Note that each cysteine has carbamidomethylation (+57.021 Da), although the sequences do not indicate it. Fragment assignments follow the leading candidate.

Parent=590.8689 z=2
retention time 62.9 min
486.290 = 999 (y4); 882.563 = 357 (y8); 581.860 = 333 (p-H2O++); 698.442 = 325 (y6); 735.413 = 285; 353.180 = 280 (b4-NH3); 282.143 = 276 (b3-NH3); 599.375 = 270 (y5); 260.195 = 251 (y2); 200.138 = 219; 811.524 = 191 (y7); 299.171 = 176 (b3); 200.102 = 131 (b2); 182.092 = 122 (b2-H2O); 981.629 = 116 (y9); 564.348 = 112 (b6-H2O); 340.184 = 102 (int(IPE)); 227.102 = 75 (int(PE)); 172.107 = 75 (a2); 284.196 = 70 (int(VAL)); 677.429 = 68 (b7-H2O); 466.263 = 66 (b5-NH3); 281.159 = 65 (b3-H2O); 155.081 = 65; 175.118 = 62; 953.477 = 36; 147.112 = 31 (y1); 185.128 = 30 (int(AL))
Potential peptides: {"QAVALVIPELK": 0.50, "QAVALVLPELK": 0.50}
The I/L forms fit the peaks equally well.
Neutral mass: 1179.723 Da

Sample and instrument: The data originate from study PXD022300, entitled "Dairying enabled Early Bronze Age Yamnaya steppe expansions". Sample details: organism: Homo sapiens; material: dental calculus (ancient). Digestion of the proteins employed trypsin. Analysis was carried out on Q Exactive HF.